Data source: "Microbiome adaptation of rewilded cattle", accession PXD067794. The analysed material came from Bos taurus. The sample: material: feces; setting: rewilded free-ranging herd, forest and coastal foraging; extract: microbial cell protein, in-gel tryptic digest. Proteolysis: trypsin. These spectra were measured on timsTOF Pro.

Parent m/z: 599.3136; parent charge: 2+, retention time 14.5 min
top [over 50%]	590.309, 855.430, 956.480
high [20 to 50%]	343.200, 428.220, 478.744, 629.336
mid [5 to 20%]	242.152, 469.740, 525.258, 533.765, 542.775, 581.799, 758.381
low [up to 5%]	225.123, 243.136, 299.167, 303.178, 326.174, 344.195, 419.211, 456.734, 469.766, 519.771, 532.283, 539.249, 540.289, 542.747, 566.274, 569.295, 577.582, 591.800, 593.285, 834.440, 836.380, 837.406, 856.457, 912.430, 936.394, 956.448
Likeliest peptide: LQTPEPTQQR - 0.99
Calculated mass: 1196.6149 Da
Cleavages seen: 7 of 9
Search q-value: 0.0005
Protein match: Proteinase 3 (PRTN3, G3MXK8)
Organism: Bos taurus
Measured neutral mass: 1196.613 Da
Stretches of unproven order: T7-Q8, Q9-R10
What each peak is: [(225.123, "b2-NH3"), (242.152, "b2"), (303.178, "y2"), (326.174, "b3-NH3"), (343.200, "b3"), (419.211, "y7-H2O^2"), (428.220, "y7^2"), (469.740, "y8-H2O^2"), (478.744, "y8^2"), (532.283, "y4"), (533.765, "y9-H2O^2"), (542.775, "y9^2"), (569.295, "b5"), (590.309, "prec-H2O^2"), (629.336, "y5"), (758.381, "y6"), (855.430, "y7"), (956.480, "y8")]